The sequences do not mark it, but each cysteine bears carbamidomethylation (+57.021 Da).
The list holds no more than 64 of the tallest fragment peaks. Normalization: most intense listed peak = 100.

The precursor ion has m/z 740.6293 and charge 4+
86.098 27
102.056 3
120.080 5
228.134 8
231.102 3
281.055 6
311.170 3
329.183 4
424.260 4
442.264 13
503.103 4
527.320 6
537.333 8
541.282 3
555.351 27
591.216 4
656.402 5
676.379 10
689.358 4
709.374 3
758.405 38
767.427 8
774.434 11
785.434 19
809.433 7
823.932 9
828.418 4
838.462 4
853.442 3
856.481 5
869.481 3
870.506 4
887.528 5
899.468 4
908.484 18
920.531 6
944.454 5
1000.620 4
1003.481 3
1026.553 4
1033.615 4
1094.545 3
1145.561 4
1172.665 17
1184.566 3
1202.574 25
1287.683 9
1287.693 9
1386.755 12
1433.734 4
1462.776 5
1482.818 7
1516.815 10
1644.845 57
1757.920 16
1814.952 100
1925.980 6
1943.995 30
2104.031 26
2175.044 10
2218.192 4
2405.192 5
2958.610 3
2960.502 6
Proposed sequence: LNTIITEACEGLEEVDGDLIQRETLK (99%)
Precursor mass error: +0.8 ppm; Backbone bonds with an ion: 18 of 25; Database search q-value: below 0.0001; Neutral mass: 2958.488 Da; Residues the ladder does not order: L1-N2, G17-D18, Q21-K26
Labelled peaks: 86.10 -> immonium L/I, 102.06 -> immonium E, 228.13 -> b2, 311.17 -> b3-H2O, 329.18 -> b3, 424.26 -> b4-H2O, 442.26 -> b4, 537.33 -> b5-H2O, 555.35 -> b5, 656.40 -> b6, 758.41 -> y13 2+, 767.43 -> b7-H2O, 774.43 -> y6, 785.43 -> b7, 838.46 -> b8-H2O, 856.48 -> b8, 870.51 -> y7-NH3, 887.53 -> y7, 899.47 -> y16-NH3 2+, 1000.62 -> y8, 1145.56 -> b10, 1172.67 -> y10, 1184.57 -> b11-H2O, 1202.57 -> b11, 1287.69 -> y11, 1386.76 -> y12, 1644.85 -> y14, 1757.92 -> y15, 1814.95 -> y16, 1925.98 -> y17-H2O, 1944.00 -> y17, 2104.03 -> y18, 2175.04 -> y19, 2405.19 -> y21

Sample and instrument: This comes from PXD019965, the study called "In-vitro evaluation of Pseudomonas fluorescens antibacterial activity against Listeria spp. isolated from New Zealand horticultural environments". Source species: Pseudomonas fluorescens. Sample conditions: material: cells; medium: BHI broth; time: 24 h growth; extract: whole-cell lysate, tryptic digest. The digestion used trypsin. Analysis was carried out on TripleTOF 6600.